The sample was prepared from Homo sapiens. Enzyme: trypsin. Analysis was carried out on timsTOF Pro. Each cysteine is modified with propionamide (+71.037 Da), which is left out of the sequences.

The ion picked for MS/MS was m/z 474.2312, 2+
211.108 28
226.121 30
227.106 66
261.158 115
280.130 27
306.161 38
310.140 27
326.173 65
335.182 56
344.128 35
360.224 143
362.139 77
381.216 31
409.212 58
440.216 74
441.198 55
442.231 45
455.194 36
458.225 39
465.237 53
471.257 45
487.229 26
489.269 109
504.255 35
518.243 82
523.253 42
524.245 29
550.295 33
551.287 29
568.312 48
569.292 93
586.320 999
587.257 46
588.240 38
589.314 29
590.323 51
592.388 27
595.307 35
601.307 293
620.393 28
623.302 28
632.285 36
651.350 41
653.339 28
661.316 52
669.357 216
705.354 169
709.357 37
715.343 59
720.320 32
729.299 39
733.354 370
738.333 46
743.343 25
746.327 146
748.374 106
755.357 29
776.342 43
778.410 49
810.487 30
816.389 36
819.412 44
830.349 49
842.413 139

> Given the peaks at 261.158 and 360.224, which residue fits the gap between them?
Here the gap is 99.066, a match for valine (V) with its residue mass of 99.068.

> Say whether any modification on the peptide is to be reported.
Yes. Modification(s): oxidation on M3.

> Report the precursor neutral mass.
The neutral mass is 946.448 Da, from (m/z − 1.00728) × 2.

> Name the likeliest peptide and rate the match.
DVM(+15.99)PEVNK, probability 0.99

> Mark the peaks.
  261.158 y(2)
  360.224 y(3)
  489.269 y(4)
  586.320 y(5)
  733.354 y(6)
  362.139 b(3)
  588.240 b(5)
  471.257 y(4)-H2O
  568.312 y(5)-H2O
  569.292 y(5)-NH3
  669.357 y(6)-CH4SO
  715.343 y(6)-H2O
  344.128 b(3)-H2O
  623.302 b(6)-CH4SO
  442.231 precursor-CH4SO^2+
  326.173 internal-PEV
  440.216 internal-PEVN